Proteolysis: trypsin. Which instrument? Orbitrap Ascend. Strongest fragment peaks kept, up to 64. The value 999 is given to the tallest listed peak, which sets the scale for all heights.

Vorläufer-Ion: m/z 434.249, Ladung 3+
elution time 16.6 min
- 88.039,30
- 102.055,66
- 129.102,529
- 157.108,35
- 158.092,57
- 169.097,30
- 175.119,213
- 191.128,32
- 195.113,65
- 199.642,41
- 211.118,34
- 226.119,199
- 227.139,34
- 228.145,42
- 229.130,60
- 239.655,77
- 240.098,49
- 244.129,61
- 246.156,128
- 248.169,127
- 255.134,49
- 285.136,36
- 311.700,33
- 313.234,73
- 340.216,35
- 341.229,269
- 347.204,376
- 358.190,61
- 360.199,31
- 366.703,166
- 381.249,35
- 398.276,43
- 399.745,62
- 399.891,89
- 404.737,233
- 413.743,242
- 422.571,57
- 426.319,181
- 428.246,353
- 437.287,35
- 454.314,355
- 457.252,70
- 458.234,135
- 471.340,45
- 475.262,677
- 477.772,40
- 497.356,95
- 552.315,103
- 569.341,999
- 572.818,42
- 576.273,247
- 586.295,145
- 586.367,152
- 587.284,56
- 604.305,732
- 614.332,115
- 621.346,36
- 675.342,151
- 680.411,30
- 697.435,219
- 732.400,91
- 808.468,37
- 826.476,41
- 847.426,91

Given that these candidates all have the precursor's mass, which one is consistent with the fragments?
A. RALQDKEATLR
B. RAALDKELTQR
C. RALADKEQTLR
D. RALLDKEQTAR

Candidate D: RALLDKEQTAR. In terms of matched b and y ions, the counts are 4 for A, 3 for B, 4 for C and 17 for D.

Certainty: high
Peaks accounted for: 88.04 [immonium D], 102.06 [immonium E], 157.11 [y1-H2O], 158.09 [y1-NH3], 175.12 [y1], 211.12 [b2-NH3], 228.15 [b2], 229.13 [y2-NH3], 244.13 [DK internal], 246.16 [y2], 313.23 [a3], 340.22 [b6-H2O^2], 341.23 [b3], 347.20 [y3], 358.19 [y6-NH3^2], 366.70 [y6^2], 404.74 [b7-H2O^2], 413.74 [b7^2], 426.32 [a4], 428.25 [precursor-H2O^3], 437.29 [b4-NH3], 454.31 [b4], 457.25 [y4-H2O], 458.23 [y4-NH3], 475.26 [y4], 477.77 [b8^2], 552.32 [b5-NH3], 569.34 [b5], 572.82 [y10^2], 586.30 [y5-H2O], 604.31 [y5], 680.41 [b6-NH3], 697.44 [b6], 732.40 [y6], 808.47 [b7-H2O], 826.48 [b7], 847.43 [y7]